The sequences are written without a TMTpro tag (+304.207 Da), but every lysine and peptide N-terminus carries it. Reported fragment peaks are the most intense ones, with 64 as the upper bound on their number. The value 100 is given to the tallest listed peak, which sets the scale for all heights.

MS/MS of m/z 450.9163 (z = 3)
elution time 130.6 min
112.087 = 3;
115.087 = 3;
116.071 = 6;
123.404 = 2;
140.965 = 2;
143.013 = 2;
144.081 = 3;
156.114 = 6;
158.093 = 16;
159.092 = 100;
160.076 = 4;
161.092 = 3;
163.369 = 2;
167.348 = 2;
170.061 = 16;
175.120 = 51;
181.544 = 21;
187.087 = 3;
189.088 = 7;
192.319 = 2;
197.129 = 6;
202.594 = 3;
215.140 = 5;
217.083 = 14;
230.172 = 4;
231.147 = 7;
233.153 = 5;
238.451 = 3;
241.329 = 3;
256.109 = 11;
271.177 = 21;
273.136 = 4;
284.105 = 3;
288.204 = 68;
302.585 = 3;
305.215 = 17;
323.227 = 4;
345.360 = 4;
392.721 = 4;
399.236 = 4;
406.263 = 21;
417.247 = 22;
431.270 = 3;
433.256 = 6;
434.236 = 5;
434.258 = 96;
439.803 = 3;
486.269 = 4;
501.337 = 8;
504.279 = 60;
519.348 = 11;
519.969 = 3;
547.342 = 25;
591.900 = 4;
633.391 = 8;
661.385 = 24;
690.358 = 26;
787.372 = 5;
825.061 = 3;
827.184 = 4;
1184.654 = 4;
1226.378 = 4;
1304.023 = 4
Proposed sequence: ELNWSELR, probability 0.99
PTMs: only the fixed ones
Elemental formula: C54[13C]7H96N14[15N]2O18
Mass error: +0.5 ppm
Explained intensity: 75%
Bond coverage: 7 of 7
Source protein: Glycerol-3-phosphate dehydrogenase, mitochondrial (Gpd2, Q64521)
Location: 580-587
Organism: Mus musculus
Neutral mass: 1349.727 Da
Residues the ladder does not order: none
Ion assignments:
112.09 → immonium R-NH3
158.09 → y1-NH3+
159.09 → immonium W
175.12 → y1+
189.09 → int(SE-CO)
217.08 → int(SE)
271.18 → y2-NH3+
288.20 → y2+
305.22 → cleaved tag
399.24 → y3-H2O+
406.26 → a1+
417.25 → y3+
434.26 → b1+
486.27 → y4-H2O+
504.28 → y4+
519.35 → a2+
547.34 → b2+
633.39 → a3+
661.39 → b3+
690.36 → y5+
787.37 → y6-NH3+

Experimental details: The analysed material came from Mus musculus. Sample conditions: strain: Ts65Dn x B6C3F1 offspring; material: cerebral cortex synaptic fraction; extract: Triton-insoluble synaptic fraction. Proteins were digested with trypsin. MS/MS acquired on Orbitrap Fusion.